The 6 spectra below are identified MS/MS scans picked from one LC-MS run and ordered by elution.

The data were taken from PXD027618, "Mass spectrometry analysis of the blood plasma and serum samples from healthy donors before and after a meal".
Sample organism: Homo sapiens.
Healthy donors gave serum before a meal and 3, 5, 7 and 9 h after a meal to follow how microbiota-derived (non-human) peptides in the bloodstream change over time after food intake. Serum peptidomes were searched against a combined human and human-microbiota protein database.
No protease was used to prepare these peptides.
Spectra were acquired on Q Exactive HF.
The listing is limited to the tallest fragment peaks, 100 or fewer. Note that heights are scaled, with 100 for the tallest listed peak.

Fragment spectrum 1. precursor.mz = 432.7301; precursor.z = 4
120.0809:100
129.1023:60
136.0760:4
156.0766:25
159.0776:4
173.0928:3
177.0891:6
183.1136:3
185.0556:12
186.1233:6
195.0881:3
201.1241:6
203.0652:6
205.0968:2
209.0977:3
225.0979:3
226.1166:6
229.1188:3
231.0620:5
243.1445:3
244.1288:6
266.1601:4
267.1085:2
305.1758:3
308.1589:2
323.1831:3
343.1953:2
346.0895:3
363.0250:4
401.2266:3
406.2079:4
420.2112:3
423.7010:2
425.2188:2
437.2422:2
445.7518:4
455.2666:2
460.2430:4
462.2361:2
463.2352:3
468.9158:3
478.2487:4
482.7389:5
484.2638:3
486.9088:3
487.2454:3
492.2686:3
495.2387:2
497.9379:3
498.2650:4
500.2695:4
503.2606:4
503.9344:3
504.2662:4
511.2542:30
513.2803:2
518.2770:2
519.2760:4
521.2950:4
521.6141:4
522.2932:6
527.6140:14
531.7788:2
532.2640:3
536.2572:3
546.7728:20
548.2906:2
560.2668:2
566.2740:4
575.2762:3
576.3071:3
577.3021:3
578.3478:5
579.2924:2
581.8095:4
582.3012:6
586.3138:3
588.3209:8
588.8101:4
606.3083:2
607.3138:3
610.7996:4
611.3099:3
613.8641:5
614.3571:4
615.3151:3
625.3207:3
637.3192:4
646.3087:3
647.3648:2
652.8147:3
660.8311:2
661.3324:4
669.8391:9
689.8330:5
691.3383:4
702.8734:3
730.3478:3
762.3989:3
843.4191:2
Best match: FGGKYGIDKDKVDKSA
How sure: firm, 99%
Modified residues: none; Explained intensity: 32%; Order not fixed by the main ion series: G3-K4, G6-I7, D13-K14, S15-A16
Peak assignments: imm F at 120.0809, imm Y at 136.0760, y_2-H2O at 159.0776, y_2 at 177.0891, b_2 at 205.0968, internal GGK at 243.1445, internal DKV at 343.1953, internal GGKY at 406.2079, y_4 at 420.2112, y_8-NH3++ at 437.2422, y_8++ at 445.7518, y_9++ at 503.2606, y_5 at 519.2760, y_15+++ at 527.6140, b_10-H2O++ at 532.2640, b_5-NH3 at 536.2572, y_11++ at 588.3209, y_6 at 647.3648, y_12-H2O++ at 660.8311, y_12-NH3++ at 661.3324, y_12++ at 669.8391, y_7 at 762.3989

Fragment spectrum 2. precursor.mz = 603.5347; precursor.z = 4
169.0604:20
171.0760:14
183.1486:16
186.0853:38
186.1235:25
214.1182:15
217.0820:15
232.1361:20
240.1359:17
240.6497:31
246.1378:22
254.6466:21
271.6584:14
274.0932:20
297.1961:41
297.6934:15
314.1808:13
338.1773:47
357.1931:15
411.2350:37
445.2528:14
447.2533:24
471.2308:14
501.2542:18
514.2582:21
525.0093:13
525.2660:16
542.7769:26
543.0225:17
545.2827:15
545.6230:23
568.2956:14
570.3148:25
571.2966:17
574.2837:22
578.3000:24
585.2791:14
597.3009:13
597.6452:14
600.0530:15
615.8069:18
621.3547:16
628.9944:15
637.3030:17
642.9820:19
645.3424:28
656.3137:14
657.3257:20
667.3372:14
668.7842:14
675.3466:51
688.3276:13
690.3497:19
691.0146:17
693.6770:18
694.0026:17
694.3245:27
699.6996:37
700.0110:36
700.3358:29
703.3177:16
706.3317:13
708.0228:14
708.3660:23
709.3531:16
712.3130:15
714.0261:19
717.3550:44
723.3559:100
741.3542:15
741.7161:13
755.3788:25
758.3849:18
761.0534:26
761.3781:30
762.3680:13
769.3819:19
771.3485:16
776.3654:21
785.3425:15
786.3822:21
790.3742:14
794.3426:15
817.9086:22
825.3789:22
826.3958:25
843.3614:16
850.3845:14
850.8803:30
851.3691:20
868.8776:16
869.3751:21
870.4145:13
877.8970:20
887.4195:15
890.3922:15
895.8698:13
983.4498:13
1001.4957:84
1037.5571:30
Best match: GQKPPLSTENSHEDESPMKNVS
How sure: good, 90%
Modified residues: none; Explained intensity: 20%; Order not fixed by the main ion series: G1-Q2, S7-E15, K19-S22
Peak assignments: b_2-NH3 at 169.0604, b_2 at 186.0853, b_5-NH3++ at 246.1378, b_5++ at 254.6466, b_3 at 314.1808, y_6++ at 338.1773, b_4 at 411.2350, y_4 at 447.2533, y_5 at 578.3000, y_6 at 675.3466, b_13-H2O++ at 694.3245, y_7 at 762.3680, b_15++ at 825.3789, y_15-H2O++ at 843.3614, b_16++ at 868.8776, b_16++ 13C at 869.3751, y_16++ at 895.8698

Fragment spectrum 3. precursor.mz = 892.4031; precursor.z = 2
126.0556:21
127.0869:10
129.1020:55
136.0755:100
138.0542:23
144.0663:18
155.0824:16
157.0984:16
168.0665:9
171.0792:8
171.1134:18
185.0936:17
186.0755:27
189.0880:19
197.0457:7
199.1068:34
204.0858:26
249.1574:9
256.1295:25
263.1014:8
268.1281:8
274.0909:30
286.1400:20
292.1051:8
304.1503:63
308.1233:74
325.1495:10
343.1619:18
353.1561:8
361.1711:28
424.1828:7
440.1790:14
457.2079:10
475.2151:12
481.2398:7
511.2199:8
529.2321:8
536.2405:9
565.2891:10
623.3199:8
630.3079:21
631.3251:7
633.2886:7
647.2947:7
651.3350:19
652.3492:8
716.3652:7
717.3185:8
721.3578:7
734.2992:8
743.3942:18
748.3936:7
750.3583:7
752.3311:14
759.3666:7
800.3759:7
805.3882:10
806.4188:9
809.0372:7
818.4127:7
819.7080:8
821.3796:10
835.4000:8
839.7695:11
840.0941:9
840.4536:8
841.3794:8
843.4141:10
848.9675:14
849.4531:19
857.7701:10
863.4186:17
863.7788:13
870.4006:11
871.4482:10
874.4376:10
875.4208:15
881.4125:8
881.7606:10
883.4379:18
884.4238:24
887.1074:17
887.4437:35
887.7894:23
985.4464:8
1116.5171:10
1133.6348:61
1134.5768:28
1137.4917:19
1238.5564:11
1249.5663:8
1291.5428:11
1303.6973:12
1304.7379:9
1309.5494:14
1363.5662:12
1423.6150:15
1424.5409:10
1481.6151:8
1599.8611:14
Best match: SGYLDDTKQETANGPTS
How sure: good, 90%
Modified residues: none; Explained intensity: 29%; Order not fixed by the main ion series: S1-Y3, L4-D5, D6-E10, P15-S17
Peak assignments: imm Y at 136.0755, y_2-H2O at 189.0880, internal GPT at 256.1295, y_3-H2O at 286.1400, y_3 at 304.1503, b_3 at 308.1233, y_4-H2O at 343.1619, y_4 at 361.1711, y_5-H2O at 457.2079, y_5 at 475.2151, y_6-NH3 at 529.2321, b_5 at 536.2405, y_7 at 647.2947, b_7-H2O at 734.2992, y_11-NH3 at 1116.5171, b_10 at 1137.4917, b_11 at 1238.5564, b_13 at 1423.6150

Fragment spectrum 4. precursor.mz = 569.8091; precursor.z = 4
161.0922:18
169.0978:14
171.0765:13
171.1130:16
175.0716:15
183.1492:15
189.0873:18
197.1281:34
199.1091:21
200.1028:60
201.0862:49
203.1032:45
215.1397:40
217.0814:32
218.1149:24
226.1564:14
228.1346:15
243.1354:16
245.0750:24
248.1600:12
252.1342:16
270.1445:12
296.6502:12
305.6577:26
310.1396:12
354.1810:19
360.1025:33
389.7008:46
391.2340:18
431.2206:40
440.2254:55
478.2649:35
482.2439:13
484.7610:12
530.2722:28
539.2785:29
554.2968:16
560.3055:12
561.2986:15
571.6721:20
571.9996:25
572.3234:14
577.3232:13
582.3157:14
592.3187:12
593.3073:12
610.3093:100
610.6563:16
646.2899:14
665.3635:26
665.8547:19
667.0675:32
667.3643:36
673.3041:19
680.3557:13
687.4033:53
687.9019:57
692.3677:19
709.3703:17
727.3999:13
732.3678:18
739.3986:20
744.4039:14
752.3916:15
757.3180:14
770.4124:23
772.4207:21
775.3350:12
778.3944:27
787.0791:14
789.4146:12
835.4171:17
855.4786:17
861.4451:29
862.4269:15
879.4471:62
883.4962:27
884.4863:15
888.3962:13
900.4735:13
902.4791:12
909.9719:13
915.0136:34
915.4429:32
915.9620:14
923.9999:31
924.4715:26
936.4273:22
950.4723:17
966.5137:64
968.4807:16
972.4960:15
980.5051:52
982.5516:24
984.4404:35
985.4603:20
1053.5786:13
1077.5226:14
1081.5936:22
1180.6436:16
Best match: TRHSQPATPTPLQSRTSIVQA
How sure: good, 90%
Modified residues: none; Explained intensity: 31%; Order not fixed by the main ion series: T1-S4, P9-T10, P11-I18, Q20-A21
Peak assignments: y_2-H2O at 200.1028, y_2-NH3 at 201.0862, y_2 at 218.1149, internal PAT-H2O at 252.1342, internal PAT at 270.1445, b_5-H2O++ at 296.6502, b_5++ at 305.6577, b_6++ at 354.1810, b_7++ at 389.7008, b_8-H2O++ at 431.2206, b_8++ at 440.2254, b_4 at 482.2439, b_10-H2O++ at 530.2722, b_10++ at 539.2785, b_5 at 610.3093, b_7 at 778.3944, b_8-H2O at 861.4451, b_8-NH3 at 862.4269, b_8 at 879.4471, y_9-NH3 at 972.4960, b_18++ at 980.5051, b_10 at 1077.5226

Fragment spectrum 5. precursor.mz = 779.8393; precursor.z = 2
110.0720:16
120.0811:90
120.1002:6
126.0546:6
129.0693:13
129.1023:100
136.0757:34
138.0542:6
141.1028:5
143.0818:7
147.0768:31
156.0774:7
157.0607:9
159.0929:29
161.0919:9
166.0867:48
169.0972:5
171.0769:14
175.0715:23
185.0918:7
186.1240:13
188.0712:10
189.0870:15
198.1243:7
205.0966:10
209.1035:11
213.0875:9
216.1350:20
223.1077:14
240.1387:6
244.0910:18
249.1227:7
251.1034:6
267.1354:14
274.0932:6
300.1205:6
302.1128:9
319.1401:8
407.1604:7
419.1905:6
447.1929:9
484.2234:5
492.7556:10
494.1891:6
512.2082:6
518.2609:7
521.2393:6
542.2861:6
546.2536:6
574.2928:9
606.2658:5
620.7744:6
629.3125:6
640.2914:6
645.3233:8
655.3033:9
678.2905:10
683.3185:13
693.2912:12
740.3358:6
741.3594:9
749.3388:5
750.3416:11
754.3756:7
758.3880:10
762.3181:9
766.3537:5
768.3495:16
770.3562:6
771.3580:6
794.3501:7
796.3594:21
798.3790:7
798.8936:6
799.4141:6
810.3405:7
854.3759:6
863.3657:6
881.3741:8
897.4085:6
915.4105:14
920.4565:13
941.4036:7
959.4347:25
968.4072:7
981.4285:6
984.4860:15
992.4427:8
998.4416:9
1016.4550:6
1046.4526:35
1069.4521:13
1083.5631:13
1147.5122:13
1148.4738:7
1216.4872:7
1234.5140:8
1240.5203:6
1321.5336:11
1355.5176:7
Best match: PDSFVHGNSGAGNNW
How sure: firm, 99%
Modified residues: none; Explained intensity: 23%; Order not fixed by the main ion series: P1-D2, G12-N13
Peak assignments: imm H at 110.0720, imm F at 120.0811, imm W at 159.0929, a_2 at 185.0918, y_1 at 205.0966, b_2 at 213.0875, b_3 at 300.1205, y_2-NH3 at 302.1128, y_2 at 319.1401, a_4 at 419.1905, b_4 at 447.1929, a_5 at 518.2609, b_5 at 546.2536, b_13++ at 620.7744, b_6 at 683.3185, b_7 at 740.3358, b_8 at 854.3759, b_9 at 941.4036, b_10 at 998.4416, b_11 at 1069.4521, b_13 at 1240.5203

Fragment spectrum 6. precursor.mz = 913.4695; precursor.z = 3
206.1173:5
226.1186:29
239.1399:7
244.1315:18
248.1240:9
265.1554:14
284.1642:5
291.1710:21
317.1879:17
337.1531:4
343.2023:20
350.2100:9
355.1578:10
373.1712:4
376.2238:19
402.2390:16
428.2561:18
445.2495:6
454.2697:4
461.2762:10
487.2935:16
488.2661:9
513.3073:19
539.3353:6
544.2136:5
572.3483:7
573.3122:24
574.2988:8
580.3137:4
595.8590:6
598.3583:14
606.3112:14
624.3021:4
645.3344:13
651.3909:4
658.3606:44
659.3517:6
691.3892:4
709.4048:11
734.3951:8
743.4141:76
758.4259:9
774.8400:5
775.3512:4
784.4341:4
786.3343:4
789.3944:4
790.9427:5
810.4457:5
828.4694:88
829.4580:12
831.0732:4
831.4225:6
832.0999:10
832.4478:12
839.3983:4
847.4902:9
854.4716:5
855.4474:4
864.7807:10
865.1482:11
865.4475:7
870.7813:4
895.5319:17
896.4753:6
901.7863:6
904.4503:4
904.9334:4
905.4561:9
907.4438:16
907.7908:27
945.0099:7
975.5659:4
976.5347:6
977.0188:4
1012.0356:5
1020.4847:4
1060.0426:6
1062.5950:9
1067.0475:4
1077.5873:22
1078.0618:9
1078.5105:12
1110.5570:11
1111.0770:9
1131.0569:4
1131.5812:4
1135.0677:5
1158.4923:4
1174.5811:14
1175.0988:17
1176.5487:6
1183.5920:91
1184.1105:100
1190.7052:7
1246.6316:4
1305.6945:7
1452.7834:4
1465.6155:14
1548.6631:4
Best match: (+42.01)-SDKPDMAEIEKFDKSKLKKTETQ
How sure: good, 85%
Modified residues: acetylation on the N-terminus; Explained intensity: 14%; Order not fixed by the main ion series: S1-K3, P4-D5, M6-A7, E8-E10, F12-D13, K19-E21, T22-Q23
Peak assignments: y_2 at 248.1240, b_3-H2O at 355.1578, b_3 at 373.1712, y_10++ at 595.8590, y_5 at 606.3112, y_6 at 734.3951, b_13++ at 774.8400, y_13++ at 790.9427, y_7 at 847.4902, p-NH3+++ at 907.7908, y_8 at 975.5659, y_16++ at 976.5347, y_9 at 1062.5950, b_18++ at 1067.0475, y_18++ at 1077.5873, b_10 at 1158.4923, y_20-NH3++ at 1175.0988, y_10 at 1190.7052, y_12 at 1452.7834, b_13 at 1548.6631